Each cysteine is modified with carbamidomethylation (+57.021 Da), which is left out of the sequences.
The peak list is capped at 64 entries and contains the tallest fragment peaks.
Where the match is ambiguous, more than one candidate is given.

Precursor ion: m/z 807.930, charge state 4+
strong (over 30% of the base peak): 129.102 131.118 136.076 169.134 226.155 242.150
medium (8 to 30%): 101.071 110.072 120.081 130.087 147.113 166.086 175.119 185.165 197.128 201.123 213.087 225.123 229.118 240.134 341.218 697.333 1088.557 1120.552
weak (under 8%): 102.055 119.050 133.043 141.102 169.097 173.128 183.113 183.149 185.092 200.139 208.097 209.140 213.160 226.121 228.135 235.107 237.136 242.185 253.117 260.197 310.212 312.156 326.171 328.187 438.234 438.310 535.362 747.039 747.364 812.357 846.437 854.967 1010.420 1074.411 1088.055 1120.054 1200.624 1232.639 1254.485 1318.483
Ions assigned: 147.11 = y1 +K, 260.20 = y2 +L, 697.33 = y5 +NCY, 812.36 = y6 +D, 1074.41 = y8 +M(+15.99)D, 1318.48 = y10 +ED, 1120.05 = y18^2+, 747.04 = y18^3+, 1232.64 = y20^2+ +PK, 242.15 = b2 +LQ, 341.22 = b3 +V, 129.10 = y1-H2O, 130.09 = y1-NH3, 242.19 = y2-H2O, 1010.42 = y8-CH4SO, 1088.06 = y18-CH4SO^2+, 1200.62 = y20-CH4SO^2+, 225.12 = b2-NH3, 310.21 = int PVI, 312.16 = int DPV, 326.17 = int LDP, 328.19 = int VLD, 438.31 = int KPVI, 535.36 = int PKPVI, 101.07 = Imm-Q, 102.06 = Imm-E, 133.04 = Imm-C(cam), 136.08 = Imm-Y, 1088.56 = y18-CH4SO^2+ 13C, 1120.55 = y18^2+ 13C
First choice: LQVLDPVPKPVIKIEKIEDM(+15.99)DDNCYLK
Match probability: 0.90
Modified residues: oxidation on M20; Molecular formula: C144H238N34O45S2; Monoisotopic mass: 3227.6822 Da; Explained intensity: 54%; Backbone bonds with an ion: 10 of 26; Protein match: CD48 antigen (CD48, P09326); Position in protein: 125-151; Protein's organism: Homo sapiens; Stretches of unproven order: L1-Q2, L4-V7, P8-K9, P10-I17, E18-D19, M20-D21, N23-Y25

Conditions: The sample was obtained from Homo sapiens. Recorded for this sample: material: peripheral blood mononuclear cells; treatment: inflammatory stimulation; extract: nuclear proteins; method: Q Exactive LC-MS/MS. Cleaved with trypsin. Precursor fragmentation: HCD.